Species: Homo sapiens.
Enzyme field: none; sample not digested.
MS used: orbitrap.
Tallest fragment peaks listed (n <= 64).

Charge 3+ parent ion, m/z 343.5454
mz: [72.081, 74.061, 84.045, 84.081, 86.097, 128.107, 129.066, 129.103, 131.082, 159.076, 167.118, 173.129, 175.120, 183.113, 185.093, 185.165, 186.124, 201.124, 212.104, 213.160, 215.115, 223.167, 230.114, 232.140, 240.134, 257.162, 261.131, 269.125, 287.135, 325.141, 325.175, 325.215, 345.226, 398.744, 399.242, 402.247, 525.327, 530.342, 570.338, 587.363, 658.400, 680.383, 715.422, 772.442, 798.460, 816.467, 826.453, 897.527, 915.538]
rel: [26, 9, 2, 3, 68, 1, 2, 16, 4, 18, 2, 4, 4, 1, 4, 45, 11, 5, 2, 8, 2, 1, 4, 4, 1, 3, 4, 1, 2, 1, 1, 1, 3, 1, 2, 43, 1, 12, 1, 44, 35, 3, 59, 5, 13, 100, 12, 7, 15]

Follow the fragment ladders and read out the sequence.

Converting the precursor at m/z 343.5454 (3+) to neutral mass gives 1027.614 Da.

y ions read from the C-terminal end; the starting point is water plus a proton (19.018):
y1 175.120: +156.102 = R
y2 232.140: +57.020 = G
y3 345.226: +113.086 = L/I
y4 402.247: +57.021 = G
y5 530.342: +128.095 = K
y6 587.363: +57.021 = G
y7 658.400: +71.037 = A
y8 715.422: +57.022 = G
y9 816.467: +101.045 = T
y10 915.538: +99.071 = V
From the final y ion to the whole peptide (MH+): 113.08 = L/I

Sequence matched: LVTGAGKGIGR (theoretical mass 1027.614 Da). The steps do not tell L from I, so the letters chosen there are not shown by the ladders.

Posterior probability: 0.99
Annotated peaks: immonium V = 72.081, immonium T = 74.061, immonium K-NH3 = 84.081, immonium L/I = 86.097, int GA = 129.066, int TG-CO = 131.082, int TG = 159.076, int VT-CO = 173.129, y1 = 175.120, int VT-H2O = 183.113, a2 = 185.165, int GK = 186.124, int VT = 201.124, int TGA-H2O = 212.104, b2 = 213.160, y2-NH3 = 215.115, int TGA = 230.114, y2 = 232.140, y5-NH3^2 = 257.162, int TGAG = 287.135, y3 = 345.226, y4 = 402.247, y5 = 530.342, y6-NH3 = 570.338, y6 = 587.363, y7 = 658.400, y8 = 715.422, y9-H2O = 798.460, y9 = 816.467, y10-H2O = 897.527, y10 = 915.538